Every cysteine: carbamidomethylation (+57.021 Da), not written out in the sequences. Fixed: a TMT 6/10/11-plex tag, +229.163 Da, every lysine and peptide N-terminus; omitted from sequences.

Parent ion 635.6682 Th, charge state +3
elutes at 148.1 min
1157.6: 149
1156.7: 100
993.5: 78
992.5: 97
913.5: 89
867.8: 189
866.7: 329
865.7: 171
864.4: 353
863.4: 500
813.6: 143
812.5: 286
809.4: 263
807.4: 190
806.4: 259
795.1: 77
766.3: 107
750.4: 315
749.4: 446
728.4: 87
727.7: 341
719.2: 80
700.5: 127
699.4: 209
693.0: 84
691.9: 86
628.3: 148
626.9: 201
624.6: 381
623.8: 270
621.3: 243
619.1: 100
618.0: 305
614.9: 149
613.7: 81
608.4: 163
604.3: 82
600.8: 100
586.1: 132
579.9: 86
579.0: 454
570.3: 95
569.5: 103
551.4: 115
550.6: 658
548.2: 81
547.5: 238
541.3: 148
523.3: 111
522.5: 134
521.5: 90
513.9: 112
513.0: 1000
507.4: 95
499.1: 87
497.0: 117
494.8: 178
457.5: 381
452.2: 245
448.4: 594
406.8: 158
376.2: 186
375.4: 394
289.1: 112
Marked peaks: 289.1 = y2; 452.2 = y3; 523.3 = y4; 749.4 = y6; 375.4 = y6++; 806.4 = y7; 863.4 = y8; 992.5 = y9; 497.0 = y9++; 547.5 = y10++; 628.3 = b4; 699.4 = b5; 812.5 = b6; 913.5 = b7; 550.6 = b9++; 1156.7 = b10; 579.0 = b10++; 691.9 = b12++; 727.7 = b13++; 513.0 = b8-H2O++; 541.3 = b9-H2O++; 719.2 = b13-NH3++; 813.6 = b6 iso1; 864.4 = y8 iso1; 993.5 = y9 iso1
Peptide call: LAVDALTEGGPEAYNR
ID confidence: 99%
Alternatives: none close
Chemical formula: C80[13C]4H134N21[15N]O28
Mass error: -0.8 ppm
Share of listed intensity explained: 50%
Bonds covered: 10 of 15
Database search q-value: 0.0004
Protein's organism: Mus musculus
Neutral mass: 1903.983 Da
Stretches of unproven order: L1-D4, P11-E12, N15-R16

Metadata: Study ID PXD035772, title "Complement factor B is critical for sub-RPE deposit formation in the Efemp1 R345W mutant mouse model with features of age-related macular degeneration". Organism: Mus musculus. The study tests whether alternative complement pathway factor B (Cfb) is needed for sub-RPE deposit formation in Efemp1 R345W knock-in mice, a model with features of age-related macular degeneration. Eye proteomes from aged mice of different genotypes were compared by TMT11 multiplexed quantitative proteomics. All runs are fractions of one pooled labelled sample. The enzyme used for digestion was trypsin. MS/MS on Orbitrap Fusion Lumos, fragmentation by CID. The fragment scans are low resolution (about ±0.5 m/z).